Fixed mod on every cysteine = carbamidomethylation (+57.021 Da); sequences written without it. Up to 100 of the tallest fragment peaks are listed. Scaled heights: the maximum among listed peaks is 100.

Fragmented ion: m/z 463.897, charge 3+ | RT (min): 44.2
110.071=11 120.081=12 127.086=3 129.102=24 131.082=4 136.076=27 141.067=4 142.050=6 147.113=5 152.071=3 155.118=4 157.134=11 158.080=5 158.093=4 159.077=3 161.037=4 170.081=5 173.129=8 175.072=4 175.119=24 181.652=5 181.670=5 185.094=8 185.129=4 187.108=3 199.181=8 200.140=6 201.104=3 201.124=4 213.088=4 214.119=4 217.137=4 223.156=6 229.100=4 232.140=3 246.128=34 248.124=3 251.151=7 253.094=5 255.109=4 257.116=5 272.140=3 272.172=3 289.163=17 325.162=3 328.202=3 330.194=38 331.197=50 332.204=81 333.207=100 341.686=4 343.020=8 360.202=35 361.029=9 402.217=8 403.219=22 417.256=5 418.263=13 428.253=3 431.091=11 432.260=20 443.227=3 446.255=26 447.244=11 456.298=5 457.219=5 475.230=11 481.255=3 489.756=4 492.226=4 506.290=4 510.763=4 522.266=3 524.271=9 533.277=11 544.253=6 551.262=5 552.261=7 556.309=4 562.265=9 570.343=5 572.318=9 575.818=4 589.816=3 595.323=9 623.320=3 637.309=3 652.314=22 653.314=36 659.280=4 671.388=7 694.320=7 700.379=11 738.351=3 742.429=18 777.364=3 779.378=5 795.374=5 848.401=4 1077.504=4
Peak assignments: {"y1": 175.119, "y4": 432.260, "y5": 595.323, "y9²⁺": 492.226, "b2": 251.151, "b5": 522.266, "b7": 694.320, "b8": 795.374, "y1-NH3": 158.093, "y5-H2O²⁺": 289.163, "b3-H2O": 332.204, "b8-H2O": 777.364, "a2": 223.156, "Imm-H": 110.071, "Imm-Y": 136.076}
Leading candidate: HLVGDDGTYVSAR
Confidence: 99%
Organism: Mycobacterium tuberculosis; Precursor neutral mass: 1388.669 Da; Residues whose order the peaks leave open: H1-L2, V3-G4, D6-G7, V10-A12
Looks chimeric with: AKQDLLDHGSIDSDGQR, charge 4, m/z 464.48; its peaks: b2 200.140, b3 328.202, y3 360.202, b4 443.227, y4 475.230, b5 556.309

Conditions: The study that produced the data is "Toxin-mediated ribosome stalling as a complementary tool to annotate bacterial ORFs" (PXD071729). Material from Mycobacterium tuberculosis H37Rv was analysed. Digestion protease: trypsin. Spectrometer: Orbitrap Eclipse.